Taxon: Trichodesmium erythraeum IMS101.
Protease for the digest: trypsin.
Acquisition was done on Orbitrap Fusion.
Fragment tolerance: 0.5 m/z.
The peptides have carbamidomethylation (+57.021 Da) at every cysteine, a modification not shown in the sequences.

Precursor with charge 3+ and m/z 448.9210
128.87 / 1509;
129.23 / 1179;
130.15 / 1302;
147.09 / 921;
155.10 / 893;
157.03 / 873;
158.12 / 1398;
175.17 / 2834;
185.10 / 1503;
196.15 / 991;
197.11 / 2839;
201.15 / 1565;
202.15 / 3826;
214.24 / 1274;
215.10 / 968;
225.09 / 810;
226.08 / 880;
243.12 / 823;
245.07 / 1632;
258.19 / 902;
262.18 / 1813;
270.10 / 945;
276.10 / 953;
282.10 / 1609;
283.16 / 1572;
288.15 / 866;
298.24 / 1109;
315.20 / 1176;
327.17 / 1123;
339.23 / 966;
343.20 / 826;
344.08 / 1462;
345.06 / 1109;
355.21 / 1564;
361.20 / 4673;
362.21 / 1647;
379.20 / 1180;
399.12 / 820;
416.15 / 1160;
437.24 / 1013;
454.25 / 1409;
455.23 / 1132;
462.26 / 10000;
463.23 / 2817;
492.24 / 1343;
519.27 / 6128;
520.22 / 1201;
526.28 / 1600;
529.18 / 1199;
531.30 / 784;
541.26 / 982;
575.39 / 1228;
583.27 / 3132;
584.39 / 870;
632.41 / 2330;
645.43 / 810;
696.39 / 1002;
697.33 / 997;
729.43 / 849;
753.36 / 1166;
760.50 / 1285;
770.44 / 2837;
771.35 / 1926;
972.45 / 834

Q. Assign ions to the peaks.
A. [(175.17, "y1"), (262.18, "y2"), (361.20, "y3"), (462.26, "y4"), (575.39, "y5"), (355.21, "b3"), (541.26, "b5"), (770.44, "b7"), (158.12, "y1-NH3"), (343.20, "y3-H2O"), (214.24, "a2"), (362.21, "y3 13C"), (463.23, "y4 13C")]

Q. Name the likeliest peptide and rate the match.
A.
1) KIIEGNDLTVSR: 99%